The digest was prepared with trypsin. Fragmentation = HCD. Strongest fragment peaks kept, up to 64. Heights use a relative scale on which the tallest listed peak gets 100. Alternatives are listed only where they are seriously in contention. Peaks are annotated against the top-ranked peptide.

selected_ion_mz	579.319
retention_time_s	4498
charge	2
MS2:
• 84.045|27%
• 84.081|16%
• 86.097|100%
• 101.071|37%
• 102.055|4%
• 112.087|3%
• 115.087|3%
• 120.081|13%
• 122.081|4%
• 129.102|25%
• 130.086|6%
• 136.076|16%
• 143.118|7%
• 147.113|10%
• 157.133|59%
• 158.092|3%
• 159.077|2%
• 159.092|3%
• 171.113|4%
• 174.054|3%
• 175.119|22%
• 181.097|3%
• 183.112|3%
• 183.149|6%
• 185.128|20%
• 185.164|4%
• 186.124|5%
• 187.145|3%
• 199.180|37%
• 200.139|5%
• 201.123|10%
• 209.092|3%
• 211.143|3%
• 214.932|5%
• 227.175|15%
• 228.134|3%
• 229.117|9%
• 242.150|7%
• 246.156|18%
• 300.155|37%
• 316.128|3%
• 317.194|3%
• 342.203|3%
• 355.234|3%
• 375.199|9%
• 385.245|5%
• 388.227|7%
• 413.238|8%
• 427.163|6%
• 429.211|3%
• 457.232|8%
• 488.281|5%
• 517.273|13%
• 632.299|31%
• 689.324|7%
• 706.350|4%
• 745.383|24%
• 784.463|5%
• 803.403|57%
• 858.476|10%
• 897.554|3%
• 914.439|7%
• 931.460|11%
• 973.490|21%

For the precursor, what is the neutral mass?
1156.623 Da; that is (m/z − 1.00728) times 2.

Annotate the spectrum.
E-H2O immonium: 84.05
L/I immonium: 86.10
Q immonium: 101.07
E immonium: 102.06
R-NH3 immonium: 112.09
y1-NH3: 158.09
W immonium: 159.09
y1: 175.12
a2: 199.18
b2: 227.18
y2: 246.16
b3: 355.23
y3: 375.20
int(PW(diox)L): 429.21
y7-H2O²⁺: 457.23
y4: 488.28
y5-NH3: 689.32
y5: 706.35
y6: 803.40
y7-NH3: 914.44
y7: 931.46

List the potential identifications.
LLQPW(diox)LEAR [good, 90%]